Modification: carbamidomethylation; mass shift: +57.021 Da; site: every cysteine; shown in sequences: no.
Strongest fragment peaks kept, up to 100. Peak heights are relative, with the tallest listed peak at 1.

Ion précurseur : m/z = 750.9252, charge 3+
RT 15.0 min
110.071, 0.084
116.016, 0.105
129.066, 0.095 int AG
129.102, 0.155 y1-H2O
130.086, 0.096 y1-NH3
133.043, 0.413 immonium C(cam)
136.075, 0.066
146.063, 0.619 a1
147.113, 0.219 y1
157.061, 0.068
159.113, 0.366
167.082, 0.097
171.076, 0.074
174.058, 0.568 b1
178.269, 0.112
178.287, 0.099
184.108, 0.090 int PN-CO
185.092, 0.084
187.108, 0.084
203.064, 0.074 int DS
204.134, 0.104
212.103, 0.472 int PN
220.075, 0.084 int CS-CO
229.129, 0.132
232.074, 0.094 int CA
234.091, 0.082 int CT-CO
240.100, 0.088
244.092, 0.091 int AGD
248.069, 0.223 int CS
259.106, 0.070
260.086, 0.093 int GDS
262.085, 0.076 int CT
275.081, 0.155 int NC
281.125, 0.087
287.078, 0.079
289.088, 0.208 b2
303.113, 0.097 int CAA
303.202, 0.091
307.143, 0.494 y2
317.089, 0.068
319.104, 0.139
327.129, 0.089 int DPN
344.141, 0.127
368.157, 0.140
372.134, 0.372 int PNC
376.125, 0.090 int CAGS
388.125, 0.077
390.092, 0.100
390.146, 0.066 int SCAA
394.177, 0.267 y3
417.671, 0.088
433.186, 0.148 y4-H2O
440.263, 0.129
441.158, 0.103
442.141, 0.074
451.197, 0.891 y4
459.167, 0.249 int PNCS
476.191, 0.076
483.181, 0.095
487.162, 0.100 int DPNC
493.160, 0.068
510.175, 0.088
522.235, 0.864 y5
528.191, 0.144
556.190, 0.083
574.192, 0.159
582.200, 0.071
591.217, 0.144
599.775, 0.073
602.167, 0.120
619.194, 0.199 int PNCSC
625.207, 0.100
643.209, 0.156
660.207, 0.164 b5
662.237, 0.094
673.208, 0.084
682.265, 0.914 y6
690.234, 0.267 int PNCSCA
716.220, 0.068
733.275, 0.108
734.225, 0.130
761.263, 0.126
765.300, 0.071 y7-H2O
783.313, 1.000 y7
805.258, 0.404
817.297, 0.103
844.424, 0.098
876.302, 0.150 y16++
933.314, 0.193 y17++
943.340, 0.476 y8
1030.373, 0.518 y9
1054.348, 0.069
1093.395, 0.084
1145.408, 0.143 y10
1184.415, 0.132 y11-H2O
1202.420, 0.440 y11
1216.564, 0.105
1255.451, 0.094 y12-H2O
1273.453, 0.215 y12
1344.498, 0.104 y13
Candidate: [Acetyl]-MDPNCSCAAGDSCTCAGSCK
Probability correct: 99%
Modified residues: acetylation on the N-terminus
Bonds covered: 18 of 19
From protein: Metallothionein-2 (MT2A, P02795)
Taxon: Homo sapiens
Precursor neutral mass: 2249.754 Da

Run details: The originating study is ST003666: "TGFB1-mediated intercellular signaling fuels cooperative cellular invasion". Source organism: Homo sapiens. The sample: material: conditioned medium; strain: follower subpopulation. Digestion protease: trypsin. The fragmentation method was HCD, and the measurements were made on Thermo Orbitrap Fusion Lumos Tribrid.